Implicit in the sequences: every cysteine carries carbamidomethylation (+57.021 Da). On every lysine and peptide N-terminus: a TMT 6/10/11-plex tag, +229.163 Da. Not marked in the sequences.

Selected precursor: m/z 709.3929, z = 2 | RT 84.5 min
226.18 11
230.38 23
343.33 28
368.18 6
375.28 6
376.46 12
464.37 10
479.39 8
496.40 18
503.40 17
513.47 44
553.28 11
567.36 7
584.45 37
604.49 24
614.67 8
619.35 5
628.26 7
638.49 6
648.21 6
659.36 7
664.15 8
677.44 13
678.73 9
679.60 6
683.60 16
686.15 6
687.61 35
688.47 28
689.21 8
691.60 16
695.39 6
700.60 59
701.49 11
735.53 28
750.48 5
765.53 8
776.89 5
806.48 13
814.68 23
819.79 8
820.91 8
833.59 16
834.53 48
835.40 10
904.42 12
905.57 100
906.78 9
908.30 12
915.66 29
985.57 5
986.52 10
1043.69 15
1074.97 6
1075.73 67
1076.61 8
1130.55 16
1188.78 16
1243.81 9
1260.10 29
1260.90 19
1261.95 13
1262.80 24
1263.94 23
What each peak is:
513.47  y4
584.45  y5 +A
683.60  y6 +V
814.68  y7 +M
915.66  y8 +T
1075.73  y9 +C
343.33  b1 +L
503.40  b2 +C
604.49  b3 +T
735.53  b4 +M
834.53  b5 +V
905.57  b6 +A
1243.81  b9 +PQL
496.40  y4-17
700.60  precursor-18^2+
835.40  b5 isotope
1076.61  y9 isotope
Match: LCTMVAPQLR
Certainty: confident
Lower-ranked matches: none in contention
Mods: only the fixed ones; Error: -5.1 ppm; Explained intensity: 51%; Source protein: Protein-cysteine N-palmitoyltransferase HHAT-like protein (Hhatl, Q9D1G3); Location: 89-98; Taxon: Mus musculus; Observed mass: 1416.771 Da; Stretches of unproven order: P7-L9

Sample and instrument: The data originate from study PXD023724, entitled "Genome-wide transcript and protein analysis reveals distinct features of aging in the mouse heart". The sample was taken from Mus musculus. Experimental condition: strain: Diversity Outbred; material: heart; mixed in run: 10 mice of ages 6, 12 and 18 months, both sexes. Cleaved with trypsin. MS/MS on Orbitrap Fusion, fragmentation by CID. Expect fragment mass errors of up to 0.5 m/z.